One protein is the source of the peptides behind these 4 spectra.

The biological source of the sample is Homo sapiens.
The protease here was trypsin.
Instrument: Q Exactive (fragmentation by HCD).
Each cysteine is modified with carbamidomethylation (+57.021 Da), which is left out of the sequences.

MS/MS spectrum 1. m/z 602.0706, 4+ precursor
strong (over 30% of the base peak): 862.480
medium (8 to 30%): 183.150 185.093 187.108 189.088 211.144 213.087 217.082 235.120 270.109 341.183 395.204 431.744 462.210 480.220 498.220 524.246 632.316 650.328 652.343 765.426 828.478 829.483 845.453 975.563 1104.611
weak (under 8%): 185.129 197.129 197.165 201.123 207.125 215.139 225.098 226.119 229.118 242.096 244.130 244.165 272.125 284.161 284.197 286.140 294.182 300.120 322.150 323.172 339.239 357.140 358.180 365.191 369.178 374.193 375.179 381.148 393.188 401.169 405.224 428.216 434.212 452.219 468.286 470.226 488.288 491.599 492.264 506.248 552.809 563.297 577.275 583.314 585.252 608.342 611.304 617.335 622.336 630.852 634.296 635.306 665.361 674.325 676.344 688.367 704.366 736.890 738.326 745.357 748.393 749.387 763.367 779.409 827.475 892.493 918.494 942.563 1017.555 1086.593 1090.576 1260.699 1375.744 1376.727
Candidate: GIPHSASPVSPDGVQ[Deamidated]IPLKEYGR [99%]
Fragment ions: 395.204: y3, 524.246: y4, 652.343: y5, 765.426: y6, 862.480: y7, 431.744: y7++, 975.563: y8, 488.288: y8++, 1104.611: y9, 552.809: y9++, 1260.699: y11, 630.852: y11++, 688.367: y12++, 736.890: y13++, 491.599: y13+++, 405.224: b4, 492.264: b5, 563.297: b6, 650.328: b7, 374.193: b8++, 748.393: y6-NH3, 845.453: y7-NH3, 1086.593: y9-H2O, 622.336: y11-NH3++, 632.316: b7-H2O, 365.191: b8-H2O++, 183.150: int(IP-CO), 185.093: int(SP), 187.108: int(VS), 197.129: int(PV), 201.123: int(VQ[Deamidated]-CO), 207.125: int(PH-CO), 211.144: int(IP), 213.087: int(PD), 225.098: int(HS), 229.118: int(VQ[Deamidated]), 235.120: int(PH), 270.109: int(PDG), 272.125: int(DGV), 284.161: int(SPV), 286.140: int(GVQ[Deamidated]), 300.120: int(SPD), 322.150: int(PHS), 339.239: int(PLK), 357.140: int(SPDG), 369.178: int(PDGV), 393.188: int(PHSA), 401.169: int(DGVQ[Deamidated]), 468.286: int(PLKE), 480.220: int(PHSAS), 498.220: int(PDGVQ[Deamidated]), 577.275: int(PHSASP), 611.304: int(PDGVQ[Deamidated]I)

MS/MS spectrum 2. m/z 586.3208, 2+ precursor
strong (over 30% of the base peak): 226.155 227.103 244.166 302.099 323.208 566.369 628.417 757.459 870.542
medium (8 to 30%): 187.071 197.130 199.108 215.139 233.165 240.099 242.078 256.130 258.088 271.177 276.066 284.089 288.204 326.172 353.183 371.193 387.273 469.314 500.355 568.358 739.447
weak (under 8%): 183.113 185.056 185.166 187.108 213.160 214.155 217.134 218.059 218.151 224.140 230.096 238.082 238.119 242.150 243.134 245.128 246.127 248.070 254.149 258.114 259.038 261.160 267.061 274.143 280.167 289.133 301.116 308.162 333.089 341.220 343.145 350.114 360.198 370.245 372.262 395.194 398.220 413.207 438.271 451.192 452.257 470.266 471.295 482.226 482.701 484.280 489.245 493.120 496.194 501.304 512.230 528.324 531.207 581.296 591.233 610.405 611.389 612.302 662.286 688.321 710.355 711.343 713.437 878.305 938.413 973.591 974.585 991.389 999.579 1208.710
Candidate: DGQ[Deamidated]IEQLVLR [99%]
Fragment ions: 288.204: y2, 387.273: y3, 500.355: y4, 628.417: y5, 757.459: y6, 870.542: y7, 999.579: y8, 302.099: b3, 271.177: y2-NH3, 370.245: y3-NH3, 611.389: y5-NH3, 739.447: y6-H2O, 284.089: b3-H2O, 341.220: int(QLV), 353.183: int(IEQ-H2O), 371.193: int(IEQ), 470.266: int(EQLV), 484.280: int(IEQL)

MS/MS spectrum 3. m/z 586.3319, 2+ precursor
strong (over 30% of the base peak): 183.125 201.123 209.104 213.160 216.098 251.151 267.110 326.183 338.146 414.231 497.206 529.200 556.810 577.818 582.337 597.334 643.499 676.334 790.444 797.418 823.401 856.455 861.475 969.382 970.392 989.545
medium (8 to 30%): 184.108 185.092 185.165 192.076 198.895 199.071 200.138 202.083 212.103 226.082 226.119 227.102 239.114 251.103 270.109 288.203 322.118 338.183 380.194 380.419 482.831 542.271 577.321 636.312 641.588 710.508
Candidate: [Delta:H(2)C(2)]-RQASLSQSIR [85%]
Fragment ions: 288.203: y2, 790.444: y7, 861.475: y8, 989.545: y9, 183.125: b1, 582.337: b5, 797.418: b7, 326.183: b6-H2O++, 577.321: p-H2O++, 577.818: p-NH3++

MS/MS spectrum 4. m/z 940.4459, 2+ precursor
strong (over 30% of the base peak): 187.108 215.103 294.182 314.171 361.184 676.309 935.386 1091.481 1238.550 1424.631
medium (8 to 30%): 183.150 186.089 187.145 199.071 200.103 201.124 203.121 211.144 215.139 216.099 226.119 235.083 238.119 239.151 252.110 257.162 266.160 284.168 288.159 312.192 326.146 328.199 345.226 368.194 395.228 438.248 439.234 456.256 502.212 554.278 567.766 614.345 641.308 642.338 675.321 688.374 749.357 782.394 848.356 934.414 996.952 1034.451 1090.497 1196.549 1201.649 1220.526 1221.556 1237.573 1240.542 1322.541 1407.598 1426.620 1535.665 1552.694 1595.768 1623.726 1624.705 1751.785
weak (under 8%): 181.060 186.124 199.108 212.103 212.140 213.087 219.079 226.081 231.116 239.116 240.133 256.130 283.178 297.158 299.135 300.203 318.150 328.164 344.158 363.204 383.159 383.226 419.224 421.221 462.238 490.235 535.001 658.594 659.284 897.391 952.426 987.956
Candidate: KGAAQWFGVSGDWEGQ[Deamidated]R [95%]
Fragment ions: 361.184: y3, 676.309: y5, 848.356: y7, 935.386: y8, 1034.451: y9, 1091.481: y10, 1238.550: y11, 1424.631: y12, 1552.694: y13, 1623.726: y14, 1751.785: y16, 186.124: b2, 257.162: b3, 328.199: b4, 456.256: b5, 642.338: b6, 344.158: y3-NH3, 659.284: y5-NH3, 1220.526: y11-H2O, 1407.598: y12-NH3, 1535.665: y13-NH3, 239.151: b3-H2O, 240.133: b3-NH3, 438.248: b5-H2O, 439.234: b5-NH3, 300.203: a4, 614.345: a6, 187.108: int(VS), 200.103: int(AQ), 328.164: int(GAAQ)

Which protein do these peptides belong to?
Inactive rhomboid protein 2 (RHBDF2, Q6PJF5).

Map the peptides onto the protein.
RQASLSQSIR (110-119), KGAAQWFGVSGDWEGQR (120-136), GIPHSASPVSPDGVQIPLKEYGR (319-341), DGQIEQLVLR (480-489).

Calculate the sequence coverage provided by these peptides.
Covered residues: 60/856 (7%).